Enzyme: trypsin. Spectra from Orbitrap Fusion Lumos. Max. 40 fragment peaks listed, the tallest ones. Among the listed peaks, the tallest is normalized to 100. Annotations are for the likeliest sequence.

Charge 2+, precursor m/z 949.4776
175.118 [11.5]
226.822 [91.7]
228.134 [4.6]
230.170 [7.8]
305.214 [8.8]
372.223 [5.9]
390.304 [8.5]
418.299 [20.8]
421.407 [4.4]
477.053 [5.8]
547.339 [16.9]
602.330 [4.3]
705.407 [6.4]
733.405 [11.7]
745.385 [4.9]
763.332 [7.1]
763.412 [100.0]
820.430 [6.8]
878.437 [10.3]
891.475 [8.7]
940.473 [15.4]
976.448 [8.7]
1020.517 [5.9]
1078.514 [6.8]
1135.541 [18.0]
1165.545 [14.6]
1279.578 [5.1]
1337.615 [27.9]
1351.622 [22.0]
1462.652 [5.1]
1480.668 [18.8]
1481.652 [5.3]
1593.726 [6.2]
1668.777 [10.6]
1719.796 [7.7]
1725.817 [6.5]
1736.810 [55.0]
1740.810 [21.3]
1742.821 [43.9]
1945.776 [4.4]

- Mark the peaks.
  y(1) +R 175.118, y(7) 763.412, y(8) +D 878.437, y(10) +AE 1078.514, y(11) +S 1165.545, y(13) +GE 1351.622, y(14) +E 1480.668, b(1) +[TMTpro]-L 418.299, b(2) +E 547.339, b(4) +GE 733.405, b(5) +S 820.430, b(6) +A 891.475, b(7) +E 1020.517, b(8) +D 1135.541, b(10) +GS 1279.578, y(3)-NH3 372.223, y(5)-NH3 602.330, y(14)-H2O 1462.652, a(1) 390.304, a(4) 705.407, precursor-H2O^2+ 940.473, intact tag 305.214

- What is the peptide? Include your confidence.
  [TMTpro]-LEGESAEDGSVMTLR 99%